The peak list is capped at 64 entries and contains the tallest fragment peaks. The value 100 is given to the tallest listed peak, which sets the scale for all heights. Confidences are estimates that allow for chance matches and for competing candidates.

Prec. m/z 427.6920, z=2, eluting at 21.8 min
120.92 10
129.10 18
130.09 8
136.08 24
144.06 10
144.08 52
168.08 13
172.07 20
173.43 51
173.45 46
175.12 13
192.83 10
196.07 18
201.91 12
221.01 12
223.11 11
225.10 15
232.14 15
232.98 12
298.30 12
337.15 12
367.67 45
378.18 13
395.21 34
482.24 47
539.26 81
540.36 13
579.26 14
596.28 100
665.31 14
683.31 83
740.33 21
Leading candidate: GGGSGGYGSR
Estimated confidence: confident, 99%
Modified residues: none; Chemical formula: C33H51N13O14; Error: +1.9 ppm; Matched intensity: 55%; Measured neutral mass: 853.369 Da; Termini: one end was not made by the enzyme
Assignments: 596.28: y6 | 683.31: y7 | 539.26: y5 | 144.08: a3 | 482.24: y4 | 136.08: immonium Y | 740.33: y8 | 172.07: b3 | 579.26: y6-NH3 | 665.31: y7-H2O | 175.12: y1

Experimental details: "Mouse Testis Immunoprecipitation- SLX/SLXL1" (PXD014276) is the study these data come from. The sample is from Mus musculus. Recorded for this sample: material: testis lysate; treatment: SLX/SLXL1 antibody immunoprecipitation. Digestion enzyme: trypsin. The data were collected using HCD fragmentation.